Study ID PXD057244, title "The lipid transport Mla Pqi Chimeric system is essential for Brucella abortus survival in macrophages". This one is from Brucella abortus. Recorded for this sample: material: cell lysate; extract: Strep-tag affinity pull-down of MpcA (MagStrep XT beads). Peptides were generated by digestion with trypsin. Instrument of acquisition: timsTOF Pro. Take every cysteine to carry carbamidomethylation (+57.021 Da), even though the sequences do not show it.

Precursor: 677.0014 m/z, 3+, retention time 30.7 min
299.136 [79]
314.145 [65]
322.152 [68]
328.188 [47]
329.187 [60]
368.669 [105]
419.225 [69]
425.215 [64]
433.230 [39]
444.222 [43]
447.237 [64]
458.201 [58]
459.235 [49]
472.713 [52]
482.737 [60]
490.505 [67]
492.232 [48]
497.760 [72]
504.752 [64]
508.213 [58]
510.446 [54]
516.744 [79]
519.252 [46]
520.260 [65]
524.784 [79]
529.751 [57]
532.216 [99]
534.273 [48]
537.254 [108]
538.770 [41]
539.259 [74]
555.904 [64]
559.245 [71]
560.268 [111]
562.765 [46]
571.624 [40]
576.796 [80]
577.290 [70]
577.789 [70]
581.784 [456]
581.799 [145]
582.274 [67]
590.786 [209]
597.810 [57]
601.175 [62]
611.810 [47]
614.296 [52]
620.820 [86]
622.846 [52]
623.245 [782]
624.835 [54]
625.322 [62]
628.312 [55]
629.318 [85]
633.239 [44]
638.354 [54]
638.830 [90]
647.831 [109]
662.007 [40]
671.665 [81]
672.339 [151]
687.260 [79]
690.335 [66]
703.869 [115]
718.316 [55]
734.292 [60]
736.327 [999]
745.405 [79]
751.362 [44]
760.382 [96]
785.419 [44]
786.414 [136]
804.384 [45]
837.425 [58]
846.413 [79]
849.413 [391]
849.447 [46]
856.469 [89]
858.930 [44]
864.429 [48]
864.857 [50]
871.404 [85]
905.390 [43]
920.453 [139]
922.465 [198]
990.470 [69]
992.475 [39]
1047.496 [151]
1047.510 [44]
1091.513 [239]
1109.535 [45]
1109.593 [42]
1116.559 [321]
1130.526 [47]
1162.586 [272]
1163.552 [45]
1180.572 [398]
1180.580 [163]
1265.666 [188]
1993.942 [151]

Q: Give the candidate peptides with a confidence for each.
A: GGAQNHVSIGSTAILDDAM(ox)R [99%]

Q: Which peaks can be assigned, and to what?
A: 322.152 -> y2 | 508.213 -> y4 | 623.245 -> y5 | 736.327 -> y6 | 368.669 -> y6 2+ | 849.413 -> y7 | 425.215 -> y7 2+ | 920.453 -> y8 | 922.465 -> y17 2+ | 314.145 -> b4 | 751.362 -> b8 | 864.429 -> b9 | 504.752 -> b11 2+ | 1109.535 -> b12 | 1180.572 -> b13 | 590.786 -> b13 2+ | 703.869 -> b15 2+ | 444.222 -> y4-CH4SO | 559.245 -> y5-CH4SO | 718.316 -> y6-H2O | 785.419 -> y7-CH4SO | 846.413 -> b9-H2O | 990.470 -> b11-H2O | 1091.513 -> b12-H2O | 1163.552 -> b13-NH3 | 581.784 -> b13-H2O 2+ | 582.274 -> b13-NH3 2+ | 638.830 -> b14-NH3 2+

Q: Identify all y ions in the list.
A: y2, y4, y5, y6, y7, y8 and y17.

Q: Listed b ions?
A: b4, b8, b9, b11, b12, b13 and b15.

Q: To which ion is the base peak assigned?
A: m/z 736.327 corresponds to y6, i.e. the last 6 residues (LDDAMR), charge 1+.

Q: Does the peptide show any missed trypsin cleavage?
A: No.